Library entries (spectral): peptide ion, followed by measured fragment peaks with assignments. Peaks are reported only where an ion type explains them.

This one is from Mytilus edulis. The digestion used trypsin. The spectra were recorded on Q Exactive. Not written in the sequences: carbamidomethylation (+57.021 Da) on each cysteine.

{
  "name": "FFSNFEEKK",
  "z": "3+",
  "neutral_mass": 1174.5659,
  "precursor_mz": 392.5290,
  "peakList": [[120.080,100,"immonium F"],[129.102,15,"y1-H2O"],[84.081,12,"immonium K-NH3"],[147.112,8,"y1"],[267.148,6,"y4(2+)"],[130.086,6,"y1-NH3"],[680.358,5,"y5"],[275.207,4,"y2"],[881.432,3,"y7"],[207.112,3,"FS-CO internal"],[202.082,3,"SN internal"],[84.044,3,"immonium E-H2O"],[794.398,2,"y6"],[102.055,2,"immonium E"],[404.250,2,"y3"],[386.238,2,"y3-H2O"],[515.281,2,"y4-H2O"],[533.291,2,"y4"],[441.219,2,"y7(2+)"],[87.055,2,"immonium N"],[295.143,2,"b2"],[258.142,2,"y4-H2O(2+)"],[777.378,2,"y6-NH3"],[277.118,1,"FE internal"],[235.107,1,"FS internal"],[349.150,1,"FSN internal"],[864.408,1,"y7-NH3"]]
}
Match probability: 99%